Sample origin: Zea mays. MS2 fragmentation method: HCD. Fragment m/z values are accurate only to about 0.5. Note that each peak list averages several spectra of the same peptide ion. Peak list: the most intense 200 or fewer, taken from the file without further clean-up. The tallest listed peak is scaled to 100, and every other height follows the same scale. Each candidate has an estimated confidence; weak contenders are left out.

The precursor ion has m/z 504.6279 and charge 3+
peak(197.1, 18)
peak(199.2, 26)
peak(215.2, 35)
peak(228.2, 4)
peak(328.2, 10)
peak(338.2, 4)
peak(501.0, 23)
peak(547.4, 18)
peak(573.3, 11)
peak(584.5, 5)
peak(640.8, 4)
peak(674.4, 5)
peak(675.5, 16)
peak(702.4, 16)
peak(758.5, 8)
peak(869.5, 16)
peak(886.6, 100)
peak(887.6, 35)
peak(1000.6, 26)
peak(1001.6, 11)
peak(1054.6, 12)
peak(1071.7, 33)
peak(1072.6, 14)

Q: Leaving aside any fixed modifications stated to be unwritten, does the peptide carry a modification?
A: No, there is none to report.

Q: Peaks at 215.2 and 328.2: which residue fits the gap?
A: Between the peaks lies a gap of 113.0, matching leucine or isoleucine (L/I), for which the residue mass is 113.1.

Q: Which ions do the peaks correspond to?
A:
y4: 547.4
y5 +Q: 675.5
y5^2+: 338.2
y7 +PN: 886.6
y8 +N: 1000.6
y8^2+: 501.0
y9 +A: 1071.7
b2 +IT: 215.2
b3 +L: 328.2
y7-NH3: 869.5
y9-NH3: 1054.6
b2-H2O: 197.1
b12-H2O^2+: 674.4
y7 isotope: 887.6
y8 isotope: 1001.6
y9 isotope: 1072.6

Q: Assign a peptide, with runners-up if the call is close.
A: ITLLANPNQFRPK, confident, 99%

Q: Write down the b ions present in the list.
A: b2 and b3.

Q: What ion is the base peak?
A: The peak at m/z 886.6 belongs to y7, i.e. the last 7 residues (PNQFRPK), charge 1+.

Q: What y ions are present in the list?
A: y4, y5, y7, y8 and y9.

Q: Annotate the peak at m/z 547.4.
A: m/z 547.4 is y4: the last 4 residues (FRPK), charge 1+.